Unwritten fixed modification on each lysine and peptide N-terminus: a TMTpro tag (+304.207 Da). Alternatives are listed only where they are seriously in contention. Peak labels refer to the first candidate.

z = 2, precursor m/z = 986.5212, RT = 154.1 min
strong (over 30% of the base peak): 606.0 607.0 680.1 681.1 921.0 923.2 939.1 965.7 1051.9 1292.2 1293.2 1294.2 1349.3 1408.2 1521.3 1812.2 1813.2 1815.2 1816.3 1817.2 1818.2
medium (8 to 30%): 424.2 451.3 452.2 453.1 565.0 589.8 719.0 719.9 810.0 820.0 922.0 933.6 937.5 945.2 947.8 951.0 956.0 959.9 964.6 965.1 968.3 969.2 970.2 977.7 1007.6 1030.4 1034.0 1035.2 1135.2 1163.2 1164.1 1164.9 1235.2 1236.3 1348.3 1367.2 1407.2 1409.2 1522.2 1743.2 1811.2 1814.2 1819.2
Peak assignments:
606.0 y5+
719.0 y6+ +L
820.0 y7+ +T
921.0 y8+ +T
1163.2 y10+ +EI
1292.2 y11+ +E
1407.2 y12+ +D
565.0 b2+ +FI
680.1 b3+ +D
424.2 a1+
452.2 b1+ or y8-H2O++
922.0 y8+ isotope
Top hit: FIDEEITTLPNGYR
Est. probability: 0.98
PTMs: only the fixed ones
Chemical formula: C83[13C]7H139N19[15N]2O28
Mass error: +0.2 ppm
Explained intensity: 18%
Backbone bonds with an ion: 7 of 13
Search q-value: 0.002
Residues whose order the peaks leave open: F1-I2, E5-I6, P10-R14

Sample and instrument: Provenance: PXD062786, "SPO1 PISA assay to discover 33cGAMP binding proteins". Derived from Bacillus phage SPO1. The sample: material: phage-infected cell lysate; extract: soluble protein after heat treatment (PISA); multiplexed conditions: buffer control, 3′3′-cGAMP 200 µM, 3′3′-cGG 200 µM; heat gradient 48–58 °C. Enzymatic digestion was performed using trypsin. Instrument used: Orbitrap Eclipse. Fragmentation used: CID. Fragment m/z values are accurate only to about 0.5.